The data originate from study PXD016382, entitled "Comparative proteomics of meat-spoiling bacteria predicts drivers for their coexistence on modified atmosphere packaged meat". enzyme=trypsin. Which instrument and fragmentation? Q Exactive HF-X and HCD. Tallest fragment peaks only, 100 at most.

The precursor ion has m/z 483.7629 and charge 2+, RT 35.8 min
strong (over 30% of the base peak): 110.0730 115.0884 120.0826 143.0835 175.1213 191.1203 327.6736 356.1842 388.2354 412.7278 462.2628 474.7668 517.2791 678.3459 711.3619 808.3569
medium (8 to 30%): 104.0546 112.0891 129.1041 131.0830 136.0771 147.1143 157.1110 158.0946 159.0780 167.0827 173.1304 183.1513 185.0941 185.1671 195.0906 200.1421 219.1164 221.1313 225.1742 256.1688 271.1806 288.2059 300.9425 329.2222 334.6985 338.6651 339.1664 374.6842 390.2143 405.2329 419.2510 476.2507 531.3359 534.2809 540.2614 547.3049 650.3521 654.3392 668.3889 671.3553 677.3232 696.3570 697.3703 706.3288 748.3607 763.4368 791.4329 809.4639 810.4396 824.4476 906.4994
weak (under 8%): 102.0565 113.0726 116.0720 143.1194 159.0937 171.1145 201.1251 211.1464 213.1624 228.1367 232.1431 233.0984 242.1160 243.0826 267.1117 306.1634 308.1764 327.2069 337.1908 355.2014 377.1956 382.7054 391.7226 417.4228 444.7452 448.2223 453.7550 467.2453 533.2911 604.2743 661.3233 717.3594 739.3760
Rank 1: [Carbamyl]-VIGHEGVGR
Assignment confidence: 90%
Modified residues: carbamylation on the N-terminus; Molecular formula: C40H67N15O13; Calculated monoisotopic mass: 965.5043 Da; Precursor mass error: +7.2 ppm; Bonds covered: 7 of 8; Neutral mass: 965.511 Da; Stretches of unproven order: G6-V7
Annotation: y1+ (175.1213) | y2+ (232.1431) | y4+ (388.2354) | y5+ (517.2791) | y6+ (654.3392) | y6++ (327.6736) | y7+ (711.3619) | y7++ (356.1842) | y8+ (824.4476) | y8++ (412.7278) | b1+ (143.0835) | b2+ (256.1688) | y1-H2O+ (157.1110) | y1-NH3+ (158.0946) | a1+ (115.0884) | internal IGH (308.1764) | immonium E (102.0565) | immonium H (110.0730) | immonium R-NH3 (112.0891)